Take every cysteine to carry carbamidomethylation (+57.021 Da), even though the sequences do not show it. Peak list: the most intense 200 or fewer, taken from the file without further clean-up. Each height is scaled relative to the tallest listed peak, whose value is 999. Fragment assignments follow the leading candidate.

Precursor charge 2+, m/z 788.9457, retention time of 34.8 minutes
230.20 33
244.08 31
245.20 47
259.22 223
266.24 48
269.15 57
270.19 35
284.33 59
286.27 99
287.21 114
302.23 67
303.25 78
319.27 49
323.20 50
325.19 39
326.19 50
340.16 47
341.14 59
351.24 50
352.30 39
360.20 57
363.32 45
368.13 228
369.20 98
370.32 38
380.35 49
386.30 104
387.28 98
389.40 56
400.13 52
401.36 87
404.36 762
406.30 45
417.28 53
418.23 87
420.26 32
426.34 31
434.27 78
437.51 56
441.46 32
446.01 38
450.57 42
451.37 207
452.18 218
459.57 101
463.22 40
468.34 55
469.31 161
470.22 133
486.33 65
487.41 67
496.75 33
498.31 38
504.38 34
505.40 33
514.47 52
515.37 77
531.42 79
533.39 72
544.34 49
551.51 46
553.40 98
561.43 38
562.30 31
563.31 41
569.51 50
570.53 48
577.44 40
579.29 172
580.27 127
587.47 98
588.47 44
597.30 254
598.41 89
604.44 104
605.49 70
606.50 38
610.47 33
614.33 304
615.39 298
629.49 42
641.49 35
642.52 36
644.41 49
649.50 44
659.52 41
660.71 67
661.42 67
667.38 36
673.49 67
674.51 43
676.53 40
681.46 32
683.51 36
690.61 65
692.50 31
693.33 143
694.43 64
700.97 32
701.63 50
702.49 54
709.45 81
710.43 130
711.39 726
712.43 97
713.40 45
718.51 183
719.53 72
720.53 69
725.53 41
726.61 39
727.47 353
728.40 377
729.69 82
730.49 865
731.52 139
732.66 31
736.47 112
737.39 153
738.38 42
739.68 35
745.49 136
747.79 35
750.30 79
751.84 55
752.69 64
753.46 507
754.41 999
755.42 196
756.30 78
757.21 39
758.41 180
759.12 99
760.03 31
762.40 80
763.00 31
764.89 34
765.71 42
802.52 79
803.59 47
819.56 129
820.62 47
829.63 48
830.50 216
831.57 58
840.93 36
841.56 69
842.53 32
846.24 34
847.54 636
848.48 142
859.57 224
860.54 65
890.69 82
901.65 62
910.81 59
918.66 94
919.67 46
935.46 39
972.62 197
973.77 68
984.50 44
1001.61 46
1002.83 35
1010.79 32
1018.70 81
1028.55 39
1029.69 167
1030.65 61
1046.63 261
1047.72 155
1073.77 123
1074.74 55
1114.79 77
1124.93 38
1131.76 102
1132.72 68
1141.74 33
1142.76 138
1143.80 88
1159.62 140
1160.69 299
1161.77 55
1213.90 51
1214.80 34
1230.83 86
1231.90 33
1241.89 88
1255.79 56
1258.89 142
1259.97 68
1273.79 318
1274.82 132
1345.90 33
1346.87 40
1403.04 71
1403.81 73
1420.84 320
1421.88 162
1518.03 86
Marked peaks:
* 730.49 = y(7)
* 711.39 = y(13)^2+
* 847.54 = b(7)
* 1420.84 = y(13)
* 1273.79 = y(12)
* 1160.69 = y(11)
* 1046.63 = b(9)
* 859.57 = y(8)
* 830.50 = b(7)-17
* 972.62 = y(9)
* 718.51 = b(6)
* 1029.69 = b(9)-17
* 1421.88 = y(13) iso1
* 1047.72 = b(9) iso1
* 848.48 = b(7) iso1
* 1258.89 = b(11)
* 1159.62 = b(10)
* 731.52 = y(7) iso1
* 1142.76 = b(10)-17 or y(11)-18
* 1274.82 = y(12) iso1
* 819.56 = a(7)
* 1073.77 = y(10)
* 287.21 = b(2)-17
* 1131.76 = a(10)
* 286.27 = b(2)-18
* 587.47 = b(5)-18
* 918.66 = b(8)
* 418.23 = y(4)
* 531.42 = y(5)
* 1403.81 = y(13)-17
* 719.53 = b(6) iso1
* 841.56 = y(8)-18
* 973.77 = y(9) iso1
* 1259.97 = b(11) iso1
* 302.23 = y(3)-17
* 860.54 = y(8) iso1
* 486.33 = b(4)-18
* 1030.65 = b(9)-17 iso1
* 831.57 = b(7)-17 iso1
* 389.40 = a(3)
* 1255.79 = y(12)-18
* 1161.77 = y(11) iso1
* 1074.74 = y(10) iso1
* 417.28 = b(3)
* 319.27 = y(3)
* 919.67 = b(8) iso1
* 659.52 = y(6)
* 577.44 = a(5)
* 504.38 = b(4)
* 1345.90 = b(12)
* 1141.74 = b(10)-18
Putative peptide: RFLSTLQ[+0.9840]AQIVSGR - 99%
Molecular formula: C69H117N21O21 | Calculated monoisotopic mass: 1575.8733 Da | Precursor mass error: +2.3 ppm | Matched intensity: 37% | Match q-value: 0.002 | Source protein: Bifunctional pilus assembly protein PilQ/type II secretion pathway protein D (pilQ, A0A5M3T0T7) | Location: 584-597 | Measured neutral mass: 1575.877 Da | Stretches of unproven order: G13-R14

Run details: Cell envelopes isolated by mechanical breakage and differential centrifugation, Triton X-100 autolysis, ultracentrifugation, CsCl and sucrose gradients; nozzle-enriched fractions or SDS-PAGE bands trypsin-digested; label-free LC-MS/MS on Orbitrap Elite. Conditions of this sample: organism: Oscillatoria lutea; material: cell envelope. Protease for the digest: trypsin. The fragmentation method was CID, and the measurements were made on LTQ Orbitrap Elite. The fragment scans are low resolution (about ±0.5 m/z).